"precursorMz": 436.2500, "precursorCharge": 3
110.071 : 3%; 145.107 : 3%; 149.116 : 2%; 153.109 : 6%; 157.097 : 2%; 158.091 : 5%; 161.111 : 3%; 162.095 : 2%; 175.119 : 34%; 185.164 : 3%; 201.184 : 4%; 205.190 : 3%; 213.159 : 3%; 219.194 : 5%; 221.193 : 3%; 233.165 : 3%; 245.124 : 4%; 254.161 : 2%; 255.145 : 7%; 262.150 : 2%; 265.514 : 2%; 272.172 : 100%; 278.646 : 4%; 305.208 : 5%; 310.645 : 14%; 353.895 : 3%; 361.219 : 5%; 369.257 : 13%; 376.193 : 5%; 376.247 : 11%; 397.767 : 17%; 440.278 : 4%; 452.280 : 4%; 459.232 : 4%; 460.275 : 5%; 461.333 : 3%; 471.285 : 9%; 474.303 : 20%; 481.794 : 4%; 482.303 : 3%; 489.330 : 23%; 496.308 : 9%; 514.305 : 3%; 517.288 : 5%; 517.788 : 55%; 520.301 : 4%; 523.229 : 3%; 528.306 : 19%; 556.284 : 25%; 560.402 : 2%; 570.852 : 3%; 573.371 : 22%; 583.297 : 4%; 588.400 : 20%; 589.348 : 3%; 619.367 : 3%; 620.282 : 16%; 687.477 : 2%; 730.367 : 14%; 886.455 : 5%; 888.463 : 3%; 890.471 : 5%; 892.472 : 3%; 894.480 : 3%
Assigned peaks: 175.119 = y1 +R, 376.193 = y4 +SGG, 523.229 = y5 +M[+15.9949], 620.282 = y6 +P, 310.645 = y6++, 376.247 = b1 +[+304.2054]-A, 489.330 = b2 +L, 588.400 = b3 +V, 687.477 = b4 +V, 158.091 = y1-NH3, 459.232 = y5-CH4SO, 556.284 = y6-CH4SO, 278.646 = y6-CH4SO++, 461.333 = a2, 560.402 = a3
Proposed peptides:
- [+304.2054]-ALVVPM[+15.9949]SGGR, 99%
Calculated monoisotopic mass: 1305.7382 Da
Precursor mass error: -7.6 ppm
Matched intensity: 29%
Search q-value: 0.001
Order not fixed by the main ion series: S7-G9

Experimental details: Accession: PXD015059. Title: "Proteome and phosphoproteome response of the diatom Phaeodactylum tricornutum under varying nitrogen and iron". The sample analysed here came from Phaeodactylum tricornutum. Sample conditions: material: cells. Enzyme: trypsin. Measurements were performed with LTQ Orbitrap Velos as the instrument.